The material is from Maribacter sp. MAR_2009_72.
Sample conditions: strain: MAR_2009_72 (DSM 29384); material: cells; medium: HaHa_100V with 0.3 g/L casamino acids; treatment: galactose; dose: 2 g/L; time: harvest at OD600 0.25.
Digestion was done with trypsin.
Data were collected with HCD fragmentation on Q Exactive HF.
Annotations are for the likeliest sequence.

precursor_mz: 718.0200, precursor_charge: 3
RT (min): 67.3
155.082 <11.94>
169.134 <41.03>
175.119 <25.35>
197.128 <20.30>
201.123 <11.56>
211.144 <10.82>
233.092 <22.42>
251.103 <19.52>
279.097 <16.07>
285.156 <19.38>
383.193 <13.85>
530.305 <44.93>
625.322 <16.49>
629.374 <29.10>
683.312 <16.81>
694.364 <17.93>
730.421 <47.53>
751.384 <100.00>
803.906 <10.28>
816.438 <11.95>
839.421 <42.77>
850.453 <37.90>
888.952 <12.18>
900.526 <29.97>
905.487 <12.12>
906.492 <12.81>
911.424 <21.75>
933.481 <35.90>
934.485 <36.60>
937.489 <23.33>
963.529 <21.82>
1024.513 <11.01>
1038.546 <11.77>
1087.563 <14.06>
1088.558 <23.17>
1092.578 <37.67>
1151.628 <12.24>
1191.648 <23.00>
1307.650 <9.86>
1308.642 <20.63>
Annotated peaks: int. PV-CO = 169.134 | y1 = 175.119 | int. PV = 197.128 | a2 = 251.103 | b2 = 279.097 | int. DPVA = 383.193 | y17+++ = 625.322 | int. PVADNW = 683.312 | y6 = 694.364 | y7 = 751.384 | y14++ = 803.906 | y15++ = 839.421 | y8 = 850.453 | y16++ = 888.952 | y17++ = 937.489 | y9 = 963.529 | y10 = 1092.578 | y11 = 1191.648
Candidate: YDPVADNWVELVGYGGNKR - high, 99%
Mods: none; Explained intensity: 52%; Precursor neutral mass: 2151.038 Da; Residues whose order the peaks leave open: Y1-D2, D6-W8, Y14-K18